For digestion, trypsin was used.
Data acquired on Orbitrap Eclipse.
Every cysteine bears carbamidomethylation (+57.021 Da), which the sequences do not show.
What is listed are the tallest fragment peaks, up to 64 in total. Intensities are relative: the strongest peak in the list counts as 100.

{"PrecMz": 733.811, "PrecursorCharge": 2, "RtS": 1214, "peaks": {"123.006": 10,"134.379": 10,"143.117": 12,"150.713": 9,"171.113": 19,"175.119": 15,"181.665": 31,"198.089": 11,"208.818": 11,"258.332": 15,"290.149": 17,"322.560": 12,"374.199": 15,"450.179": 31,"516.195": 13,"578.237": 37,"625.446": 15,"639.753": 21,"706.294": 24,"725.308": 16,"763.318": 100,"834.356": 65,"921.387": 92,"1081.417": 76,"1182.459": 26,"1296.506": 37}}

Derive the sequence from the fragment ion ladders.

The neutral mass calculated from the precursor m/z 733.811 and charge 2+ is 1465.607 Da.

Stepping through the y ions from the C-terminus, beginning from water plus a proton (19.018):
y1 175.119: +156.101 = R
y2 290.149: +115.030 = D
y3 450.179: +160.030 = C(+57.02)
y4 578.237: +128.058 = Q
y5 706.294: +128.057 = Q
y6 763.318: +57.024 = G
y7 834.356: +71.038 = A
y8 921.387: +87.031 = S
y9 1081.417: +160.030 = C(+57.02)
y10 1182.459: +101.042 = T
y? 1296.506: +114.047 = tentatively N, or G + G
Gap from the last y ion to MH+: 170.11 = a gap consistent with A + V, or G + L/I

What the steps support is [170.11][114.047]TCSAGQQCDR; they leave the rest open.

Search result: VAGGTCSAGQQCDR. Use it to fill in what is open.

The gap of 170.11 is VA, calculated 170.106.
The gap of 114.047 is GG, calculated 114.043.
Its calculated mass is 1465.604 Da, and the precursor gives 1465.607.

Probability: 0.99
What each peak is: 175.119 (y1 +R); 290.149 (y2 +D); 450.179 (y3 +C); 578.237 (y4 +Q); 706.294 (y5 +Q); 763.318 (y6 +G); 834.356 (y7 +A); 921.387 (y8 +S); 1081.417 (y9 +C); 1182.459 (y10 +T); 1296.506 (y12 +GG); 171.113 (b2 +VA); 639.753 (y12-18^2); 143.117 (a2)